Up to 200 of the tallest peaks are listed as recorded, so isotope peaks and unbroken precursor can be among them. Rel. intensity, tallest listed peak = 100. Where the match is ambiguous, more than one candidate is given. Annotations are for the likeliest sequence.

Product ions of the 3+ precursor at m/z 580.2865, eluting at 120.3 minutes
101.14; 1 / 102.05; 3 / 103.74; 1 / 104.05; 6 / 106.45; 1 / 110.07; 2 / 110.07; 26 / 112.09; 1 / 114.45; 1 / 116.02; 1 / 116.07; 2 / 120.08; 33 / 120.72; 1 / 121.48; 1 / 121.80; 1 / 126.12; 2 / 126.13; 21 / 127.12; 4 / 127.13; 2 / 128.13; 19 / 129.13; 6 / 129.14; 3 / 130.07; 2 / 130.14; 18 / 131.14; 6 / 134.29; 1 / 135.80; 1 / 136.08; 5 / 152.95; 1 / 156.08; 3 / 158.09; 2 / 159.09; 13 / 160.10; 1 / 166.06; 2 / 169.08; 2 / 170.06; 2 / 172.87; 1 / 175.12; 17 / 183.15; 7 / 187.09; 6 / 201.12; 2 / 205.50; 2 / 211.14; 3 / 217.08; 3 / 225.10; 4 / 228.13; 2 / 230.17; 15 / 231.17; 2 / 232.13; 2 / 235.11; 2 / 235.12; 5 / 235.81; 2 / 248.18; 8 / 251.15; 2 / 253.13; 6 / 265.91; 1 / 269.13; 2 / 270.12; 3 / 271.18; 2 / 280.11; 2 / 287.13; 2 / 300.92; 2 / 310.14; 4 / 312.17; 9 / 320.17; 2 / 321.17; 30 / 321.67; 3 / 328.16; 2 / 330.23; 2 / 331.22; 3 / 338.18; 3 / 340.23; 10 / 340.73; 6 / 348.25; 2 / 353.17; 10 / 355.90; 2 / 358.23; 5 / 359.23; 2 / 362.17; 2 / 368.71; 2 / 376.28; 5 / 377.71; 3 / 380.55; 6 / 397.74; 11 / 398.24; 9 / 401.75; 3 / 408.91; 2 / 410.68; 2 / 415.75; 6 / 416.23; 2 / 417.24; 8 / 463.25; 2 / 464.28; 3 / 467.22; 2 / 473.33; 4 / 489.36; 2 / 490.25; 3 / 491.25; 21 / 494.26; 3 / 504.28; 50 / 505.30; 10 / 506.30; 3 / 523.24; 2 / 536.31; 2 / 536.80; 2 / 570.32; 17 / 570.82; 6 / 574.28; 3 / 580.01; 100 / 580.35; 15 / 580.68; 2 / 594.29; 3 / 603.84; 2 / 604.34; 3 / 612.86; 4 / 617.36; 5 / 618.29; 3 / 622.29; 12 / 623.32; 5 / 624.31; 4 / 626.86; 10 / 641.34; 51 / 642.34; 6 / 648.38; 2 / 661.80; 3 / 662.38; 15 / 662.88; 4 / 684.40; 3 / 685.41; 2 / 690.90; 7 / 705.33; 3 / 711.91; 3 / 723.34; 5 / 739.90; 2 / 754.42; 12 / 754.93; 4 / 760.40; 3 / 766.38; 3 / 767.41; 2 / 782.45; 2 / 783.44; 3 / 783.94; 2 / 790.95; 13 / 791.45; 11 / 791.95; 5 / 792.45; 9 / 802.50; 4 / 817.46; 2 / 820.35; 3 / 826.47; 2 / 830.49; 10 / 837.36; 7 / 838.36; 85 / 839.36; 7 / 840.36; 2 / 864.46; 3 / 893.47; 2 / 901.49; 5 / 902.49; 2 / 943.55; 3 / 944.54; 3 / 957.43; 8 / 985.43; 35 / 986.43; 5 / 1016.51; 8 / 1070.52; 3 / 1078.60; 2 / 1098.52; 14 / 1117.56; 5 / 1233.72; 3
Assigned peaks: 175.12 (y1 +R); 417.24 (y3 +LE); 504.28 (y4 +S); 641.34 (y5 +H); 321.17 (y5^2); 754.42 (y6 +L); 377.71 (y6^2); 901.49 (y7 +F); 1016.51 (y8 +D); 1117.56 (y9 +T); 331.22 (b1 +(tmt)-T); 491.25 (b2 +C(cam)); 622.29 (b3 +M); 723.34 (b4 +T); 838.36 (b5 +D); 985.43 (b6 +F); 1098.52 (b7 +L); 618.29 (b8^2 +H); 661.80 (b9^2 +S); 158.09 (y1-NH3); 287.13 (y2-NH3); 623.32 (y5-H2O); 624.31 (y5-NH3); 312.17 (y5-H2O^2); 368.71 (y6-H2O^2); 705.33 (b4-H2O); 820.35 (b5-H2O); 463.25 (a2); 594.29 (a3); 957.43 (a6); 1070.52 (a7); 574.28 (precursor-H2O^3); 201.12 (internal SL); 217.08 (internal TD); 225.10 (internal HS); 251.15 (internal LH); 320.17 (internal LHS-H2O); 338.18 (internal LHS); 467.22 (internal HSLE); 102.05 (imm. E); 104.05 (imm. M); 110.07 (imm. H); 112.09 (imm. R-NH3); 120.08 (imm. F); 230.17 (whole tag); 126.12 (reporter); 126.13 (reporter); 127.12 (reporter); 127.13 (reporter); 128.13 (reporter); 129.13 (reporter); 129.14 (reporter); 130.14 (reporter); 131.14 (reporter); 231.17 (whole tag isotope); 321.67 (y5^2 isotope); 642.34 (y5 isotope); 839.36 (b5 isotope); 840.36 (b5 2nd isotope); 902.49 (y7 isotope); 986.43 (b6 isotope)
Potential peptides:
- (tmt)-TC(cam)MTDFLHSLER (secure)
Theoretical neutral mass: 1737.8381 Da
Mass error: -0.3 ppm
Protein match: acetyl-CoA carboxylase (ACACB, A0ABI8AE72)
Residues: 787-798
Taxon: Felis catus
Measured neutral mass: 1737.838 Da

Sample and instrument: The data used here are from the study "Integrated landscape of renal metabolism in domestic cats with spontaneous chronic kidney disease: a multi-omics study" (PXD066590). The sample originates from Felis catus. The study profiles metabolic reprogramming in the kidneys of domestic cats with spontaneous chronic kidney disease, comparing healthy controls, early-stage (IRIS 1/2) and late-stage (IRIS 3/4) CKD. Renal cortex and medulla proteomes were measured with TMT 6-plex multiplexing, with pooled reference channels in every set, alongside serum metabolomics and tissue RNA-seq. Experimental condition: material: kidney medulla. Enzymatic digestion was performed using trypsin. The peptides were measured on Orbitrap Fusion Lumos.